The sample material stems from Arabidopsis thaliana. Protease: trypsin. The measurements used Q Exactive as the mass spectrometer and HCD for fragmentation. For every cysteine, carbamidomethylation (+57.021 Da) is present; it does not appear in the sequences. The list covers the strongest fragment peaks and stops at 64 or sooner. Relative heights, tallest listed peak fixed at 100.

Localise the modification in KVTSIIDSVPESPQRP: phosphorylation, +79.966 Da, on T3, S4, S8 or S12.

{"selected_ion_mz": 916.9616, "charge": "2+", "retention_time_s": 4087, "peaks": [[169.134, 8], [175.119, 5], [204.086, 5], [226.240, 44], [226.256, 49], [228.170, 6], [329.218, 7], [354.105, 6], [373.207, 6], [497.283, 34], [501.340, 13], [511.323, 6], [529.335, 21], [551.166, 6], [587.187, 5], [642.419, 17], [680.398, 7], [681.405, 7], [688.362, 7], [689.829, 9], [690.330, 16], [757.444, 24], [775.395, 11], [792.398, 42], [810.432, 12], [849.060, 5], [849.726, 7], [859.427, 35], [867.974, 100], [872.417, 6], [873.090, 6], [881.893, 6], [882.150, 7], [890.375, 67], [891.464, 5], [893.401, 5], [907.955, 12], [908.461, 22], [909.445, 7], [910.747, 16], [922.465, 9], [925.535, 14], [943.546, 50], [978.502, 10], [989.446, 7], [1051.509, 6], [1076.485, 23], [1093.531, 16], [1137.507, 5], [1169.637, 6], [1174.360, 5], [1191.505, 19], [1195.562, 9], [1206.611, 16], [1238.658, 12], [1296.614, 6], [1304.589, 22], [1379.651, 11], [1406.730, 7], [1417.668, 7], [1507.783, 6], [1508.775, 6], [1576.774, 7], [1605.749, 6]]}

site: S12 | peptide: KVTSIIDSVPES[+79.9663]PQRP. The evidence from y7 at 890.375, b9 at 943.546 and y8 at 989.446 fits S12 and not S8. S12 accounts for b7 at 757.444, y7 at 890.375 and b9 at 943.546, which S4 cannot do. Ion(s) b7 at 757.444, y7 at 890.375 and b9 at 943.546: match for S12, no match for T3.

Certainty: very high, 99%
Annotation:
  228.170 b2
  329.218 b3
  497.283 y4
  501.340 a5
  511.323 b5-H2O
  529.335 b5
  642.419 b6
  757.444 b7
  792.398 y7-H3PO4
  859.427 b15++
  867.974 prec-H3PO4++
  890.375 y7
  891.464 y8-H3PO4
  907.955 prec-H2O++
  908.461 prec-H2O++ M+1
  925.535 b9-H2O
  943.546 b9
  978.502 y9-H3PO4
  989.446 y8
  1076.485 y9
  1093.531 y10-H3PO4
  1169.637 b11
  1191.505 y10
  1206.611 y11-H3PO4
  1238.658 b12-H3PO4
  1304.589 y11
  1406.730 y13-H3PO4
  1417.668 y12
  1507.783 y14-H3PO4
  1508.775 y14-H3PO4 M+1
  1605.749 y14